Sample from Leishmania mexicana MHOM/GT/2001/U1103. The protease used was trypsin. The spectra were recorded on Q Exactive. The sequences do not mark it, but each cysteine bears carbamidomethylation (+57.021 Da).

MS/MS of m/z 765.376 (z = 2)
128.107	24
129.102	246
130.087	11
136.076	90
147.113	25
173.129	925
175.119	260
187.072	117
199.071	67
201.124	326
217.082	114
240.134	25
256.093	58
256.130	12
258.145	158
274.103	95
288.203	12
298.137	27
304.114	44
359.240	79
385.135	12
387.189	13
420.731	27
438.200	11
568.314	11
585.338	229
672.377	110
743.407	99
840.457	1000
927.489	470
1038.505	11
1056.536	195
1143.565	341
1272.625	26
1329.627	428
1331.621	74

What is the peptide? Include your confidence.
TVGESESPASPEAIR
Assignment confidence: 99%
Alternative assignments: none in contention

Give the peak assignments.
- a2+, 173.129
- y1+, 175.119
- internal GE, 187.072
- internal ES-H2O, 199.071
- b2+, 201.124
- internal ES, 217.082
- b3-H2O+, 240.134
- internal GES-H2O, 256.093
- internal SPA, 256.130
- b3+, 258.145
- internal GES, 274.103
- y2+, 288.203
- internal PEA, 298.137
- internal SES, 304.114
- y3+, 359.240
- b4+, 387.189
- y8++, 420.731
- y5-NH3+, 568.314
- y5+, 585.338
- y7+, 743.407
- y8+, 840.457
- y9+, 927.489
- y10+, 1056.536
- y11+, 1143.565
- y13+, 1329.627

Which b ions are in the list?
b2, b3 and b4.